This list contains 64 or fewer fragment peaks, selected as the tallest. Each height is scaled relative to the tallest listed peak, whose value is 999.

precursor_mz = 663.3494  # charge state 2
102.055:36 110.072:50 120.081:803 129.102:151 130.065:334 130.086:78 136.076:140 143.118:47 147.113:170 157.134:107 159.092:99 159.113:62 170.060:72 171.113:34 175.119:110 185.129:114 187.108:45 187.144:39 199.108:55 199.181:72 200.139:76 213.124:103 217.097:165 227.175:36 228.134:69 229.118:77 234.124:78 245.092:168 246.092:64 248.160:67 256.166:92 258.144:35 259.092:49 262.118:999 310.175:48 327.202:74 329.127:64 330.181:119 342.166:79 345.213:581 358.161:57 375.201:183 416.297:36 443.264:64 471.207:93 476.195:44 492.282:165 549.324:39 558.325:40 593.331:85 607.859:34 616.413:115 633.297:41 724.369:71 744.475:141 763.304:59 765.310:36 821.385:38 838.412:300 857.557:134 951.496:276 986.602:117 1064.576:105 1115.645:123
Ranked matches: {"FNIINMTFPTK": 0.99}
Modifications: none | Error: -0.5 ppm | Protein: Dynein axonemal heavy chain 2 (DNAH2, Q9P225) | Location: 2549-2559 | Organism: Homo sapiens
Matched peaks:
* 120.08 = imm F
* 129.10 = y1-H2O+
* 130.09 = y1-NH3+
* 147.11 = y1+
* 171.11 = internal PT-CO
* 199.11 = internal PT
* 199.18 = internal II-CO
* 200.14 = internal NI-CO
* 227.18 = internal II
* 228.13 = internal NI
* 234.12 = a2+
* 245.09 = b2-NH3+
* 246.09 = internal NM
* 248.16 = y2+
* 262.12 = b2+
* 327.20 = y3-H2O+
* 345.21 = y3+
* 375.20 = b3+
* 492.28 = y4+
* 593.33 = y5+
* 724.37 = y6+
* 821.39 = y7-NH3+
* 838.41 = y7+
* 951.50 = y8+
* 1064.58 = y9+

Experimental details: This sample is of Homo sapiens origin. Sample details: material: ejaculated spermatozoa. The proteins were cleaved with trypsin. The data were collected using HCD fragmentation.